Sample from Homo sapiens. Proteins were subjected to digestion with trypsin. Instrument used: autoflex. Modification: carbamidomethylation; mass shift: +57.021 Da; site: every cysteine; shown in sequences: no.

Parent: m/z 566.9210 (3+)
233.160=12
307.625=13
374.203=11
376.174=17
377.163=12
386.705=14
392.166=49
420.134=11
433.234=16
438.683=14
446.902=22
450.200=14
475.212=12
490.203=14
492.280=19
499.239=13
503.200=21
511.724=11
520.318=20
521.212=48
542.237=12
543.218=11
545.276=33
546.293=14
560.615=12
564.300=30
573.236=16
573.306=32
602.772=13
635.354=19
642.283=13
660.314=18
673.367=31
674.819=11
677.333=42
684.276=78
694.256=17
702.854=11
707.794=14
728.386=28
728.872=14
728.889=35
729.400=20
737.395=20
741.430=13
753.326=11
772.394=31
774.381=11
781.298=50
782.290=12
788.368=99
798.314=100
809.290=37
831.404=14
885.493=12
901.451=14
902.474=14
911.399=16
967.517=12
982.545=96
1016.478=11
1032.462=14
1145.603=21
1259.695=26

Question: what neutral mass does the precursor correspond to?
First m/z − 1.00728, then × 3: 1697.741 Da.

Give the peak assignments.
798.31 = y6, 788.37 = b6, 684.28 = y5, 781.30 = y6-NH3, 392.17 = y3, 521.21 = y4, 503.20 = y4-H2O, 660.31 = b5, 911.40 = y7, 901.45 = b7, 499.24 = b8-H2O 2+, 511.72 = y8-NH3 2+

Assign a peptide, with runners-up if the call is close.
  FHFLDQLNYECGR - 99%

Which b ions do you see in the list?
b5, b6 and b7.

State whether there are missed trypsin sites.
Zero.